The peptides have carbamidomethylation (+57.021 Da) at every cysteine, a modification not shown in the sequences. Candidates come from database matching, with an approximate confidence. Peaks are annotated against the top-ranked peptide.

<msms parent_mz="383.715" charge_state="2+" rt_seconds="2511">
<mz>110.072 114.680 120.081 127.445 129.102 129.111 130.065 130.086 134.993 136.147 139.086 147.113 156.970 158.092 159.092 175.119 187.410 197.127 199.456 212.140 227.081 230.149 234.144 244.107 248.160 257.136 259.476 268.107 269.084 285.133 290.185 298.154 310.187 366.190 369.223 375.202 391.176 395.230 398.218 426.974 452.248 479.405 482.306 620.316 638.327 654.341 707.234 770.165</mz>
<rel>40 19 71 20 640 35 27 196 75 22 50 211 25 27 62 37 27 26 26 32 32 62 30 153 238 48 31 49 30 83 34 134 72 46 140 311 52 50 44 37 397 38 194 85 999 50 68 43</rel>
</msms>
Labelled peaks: {"147.113": "y1+", "248.160": "y2+", "395.230": "y3+", "452.248": "y4+", "638.327": "y5+", "620.316": "b5+", "129.102": "y1-H2O+", "130.086": "y1-NH3+", "230.149": "y2-H2O+", "298.154": "b2-NH3+", "375.202": "prec-NH3++", "244.107": "internal-WG", "391.176": "internal-WGF", "120.081": "imm. F", "159.092": "imm. W"}
Peptide call: KWGFTK
Est. probability: 0.99
Backbone bonds with an ion: 5 of 5
Residues the ladder does not order: none

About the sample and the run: Source organism: Homo sapiens. Protein cleavage by trypsin. Fragmentation by HCD.